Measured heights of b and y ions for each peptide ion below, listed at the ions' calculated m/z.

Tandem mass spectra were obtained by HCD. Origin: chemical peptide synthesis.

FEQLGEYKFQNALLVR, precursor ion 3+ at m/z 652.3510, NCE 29
175.119 10 (y(1))
274.187 9 (y(2))
277.118 39 (b(2))
387.271 14 (y(3))
405.177 43 (b(3))
500.355 16 (y(4))
518.261 7 (b(4))
544.832 20 (y(9)^2)
571.393 9 (y(5))
626.364 30 (y(10)^2)
685.436 19 (y(6))
690.885 9 (y(11)^2)
719.396 100 (y(12)^2)
775.938 68 (y(13)^2)
813.494 22 (y(7))
839.967 33 (y(14)^2)
890.967 10 (b(15)^2)
904.489 19 (y(15)^2)
960.562 32 (y(8))
1088.657 9 (y(9))

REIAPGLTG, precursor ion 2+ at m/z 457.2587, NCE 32
177.087 60 (y(2))
284.166 1 (b(5)^2)
286.151 2 (b(2))
312.677 2 (b(6)^2)
369.219 3 (b(7)^2)
399.235 6 (b(3))
419.743 8 (b(8)^2)
444.245 4 (y(5))
470.272 40 (b(4))
567.325 1 (b(5))
624.346 100 (b(6))
737.430 72 (b(7))

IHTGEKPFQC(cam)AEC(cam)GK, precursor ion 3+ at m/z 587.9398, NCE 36
147.113 33 (y(1))
204.134 24 (y(2))
251.150 100 (b(2))
352.198 10 (b(3))
364.165 48 (y(3))
493.208 14 (y(4))
548.731 10 (y(9)^2)
564.245 25 (y(5))
612.779 16 (y(10)^2)
705.811 13 (y(12)^2)
724.275 34 (y(6))
756.334 16 (y(13)^2)
852.334 18 (y(7))
999.402 17 (y(8))
1096.455 74 (y(9))
1224.550 5 (y(10))

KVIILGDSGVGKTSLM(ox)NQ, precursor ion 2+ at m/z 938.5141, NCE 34
147.076 22 (y(1))
228.171 29 (b(2))
261.119 32 (y(2))
341.255 94 (b(3))
408.155 26 (y(3))
454.339 100 (b(4))
521.239 6 (y(4))
567.423 44 (b(5))
624.444 10 (b(6))
709.319 5 (y(6))
739.471 18 (b(7))
826.503 7 (b(8))
837.413 9 (y(7))
874.467 9 (y(17)^2)
883.525 10 (b(9))
894.435 41 (y(8))
982.593 22 (b(10))
993.503 5 (y(9))
1039.615 7 (b(11))
1050.525 12 (y(10))
1137.557 26 (y(11))
1167.710 7 (b(12))
1252.584 9 (y(12))
1309.605 45 (y(13))
1355.789 6 (b(14))
1422.689 37 (y(14))
1468.873 6 (b(15))
1535.773 15 (y(15))
1648.857 6 (y(16))

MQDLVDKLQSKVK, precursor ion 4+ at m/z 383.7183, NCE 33
147.113 68 (y(1))
197.127 4 (y(5)^3)
246.181 50 (y(2))
260.106 30 (b(2))
295.187 2 (y(5)^2)
315.862 3 (y(8)^3)
351.729 5 (y(6)^2)
374.276 12 (y(3))
375.133 100 (b(3))
386.580 1 (y(10)^3)
415.777 45 (y(7)^2)
461.308 46 (y(4))
473.290 79 (y(8)^2)
488.217 12 (b(4))
522.824 49 (y(9)^2)
579.366 9 (y(10)^2)
589.367 51 (y(5))
636.880 5 (y(11)^2)
702.451 78 (y(6))
830.546 10 (y(7))
945.573 15 (y(8))
1044.641 2 (y(9))

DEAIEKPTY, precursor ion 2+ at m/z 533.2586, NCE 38
182.081 11 (y(1))
245.077 100 (b(2))
283.129 16 (y(2))
316.114 28 (b(3))
380.182 68 (y(3))
429.198 1 (b(4))
508.277 14 (y(4))
637.319 8 (y(5))
750.403 3 (y(6))
821.440 3 (y(7))

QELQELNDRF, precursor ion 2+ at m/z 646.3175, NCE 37
166.086 25 (y(1))
258.108 56 (b(2))
322.187 70 (y(2))
371.193 34 (b(3))
437.214 16 (y(3))
551.257 51 (y(4))
563.778 19 (b(9)^2)
582.288 6 (y(9)^2)
664.341 89 (y(5))
793.384 100 (y(6))
921.442 76 (y(7))
1034.526 85 (y(8))
1163.569 19 (y(9))

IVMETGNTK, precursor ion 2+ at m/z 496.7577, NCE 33
147.113 4 (y(1))
213.160 31 (b(2))
248.160 5 (y(2))
344.200 2 (b(3))
362.203 5 (y(3))
390.681 2 (y(7)^2)
419.225 12 (y(4))
520.273 37 (y(5))
631.312 9 (b(6))
649.315 28 (y(6))
780.356 100 (y(7))
879.424 22 (y(8))